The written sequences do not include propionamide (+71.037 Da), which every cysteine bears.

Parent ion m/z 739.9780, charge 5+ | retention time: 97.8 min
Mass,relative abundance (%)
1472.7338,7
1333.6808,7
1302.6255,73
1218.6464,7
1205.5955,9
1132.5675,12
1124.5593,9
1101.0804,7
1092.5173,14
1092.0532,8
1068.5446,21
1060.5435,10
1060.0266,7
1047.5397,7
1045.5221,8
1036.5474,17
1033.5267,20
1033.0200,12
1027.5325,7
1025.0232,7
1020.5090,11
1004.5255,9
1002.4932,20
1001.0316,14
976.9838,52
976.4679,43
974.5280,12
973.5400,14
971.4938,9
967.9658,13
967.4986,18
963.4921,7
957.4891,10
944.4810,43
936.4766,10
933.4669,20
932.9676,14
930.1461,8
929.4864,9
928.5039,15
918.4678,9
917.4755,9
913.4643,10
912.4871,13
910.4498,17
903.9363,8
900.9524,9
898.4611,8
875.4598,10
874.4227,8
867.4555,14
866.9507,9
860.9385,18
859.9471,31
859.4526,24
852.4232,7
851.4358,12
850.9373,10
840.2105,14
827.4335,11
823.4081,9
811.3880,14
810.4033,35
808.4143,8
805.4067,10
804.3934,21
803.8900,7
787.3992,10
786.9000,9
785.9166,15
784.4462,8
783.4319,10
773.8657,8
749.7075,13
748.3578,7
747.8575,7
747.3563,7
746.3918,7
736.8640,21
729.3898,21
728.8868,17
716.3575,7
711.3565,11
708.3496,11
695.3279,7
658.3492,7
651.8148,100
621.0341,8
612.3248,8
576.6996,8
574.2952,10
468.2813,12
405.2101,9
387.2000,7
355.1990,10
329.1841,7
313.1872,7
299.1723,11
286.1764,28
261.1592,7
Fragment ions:
783.43	y6
898.46	y7 +D
1045.52	y8 +F
728.89	y12^2
785.92	y13^2 +N
859.45	y14^2 +F
932.97	y15^2 +M[Oxidation]
976.47	y16^2 +S
1033.02	y17^2 +I
1068.54	y18^2 +A
1132.57	y19^2 +Q
329.18	b4
805.41	b8
933.47	b9 +Q
1020.51	b10 +S
1333.68	b13 +IEA
1027.53	y8-18
850.94	y14-17^2
944.48	y16-64^2
967.97	y16-17^2
1001.03	y17-64^2
1036.55	y18-64^2
1060.03	y18-17^2
658.35	b7-18
787.40	b8-18
1002.49	b10-18
299.17	internal-AVQ
313.19	internal-QAI
729.39	y12^2 isotope
851.44	y14-17^2 isotope
859.95	y14^2 isotope
1033.53	y17^2 isotope
Proposed peptide: GIGTVTFEQSIEAVQAISM[Oxidation]FNGQLLFDRPM[Oxidation]HVK
Certainty: 99%
Mods: oxidation on M19 and oxidation on M30 | Molecular formula: C164H259N43O50S2 | Calculated monoisotopic mass: 3694.8487 Da | Precursor mass error: +1.3 ppm | Share of listed intensity explained: 35% | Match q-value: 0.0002 | Protein match: Heterogeneous nuclear ribonucleoprotein M (HNRNPM, P52272) | Residues: 245-277 | Precursor neutral mass: 3694.854 Da | Residues whose order the peaks leave open: G1-T4, V5-E8, I11-A13, G22-L25, R28-K33

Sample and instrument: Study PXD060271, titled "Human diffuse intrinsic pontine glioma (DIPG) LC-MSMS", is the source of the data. Species of origin: Homo sapiens. Proteolytic enzyme: trypsin. The instrument in this experiment was Q Exactive HF; ions were fragmented by HCD.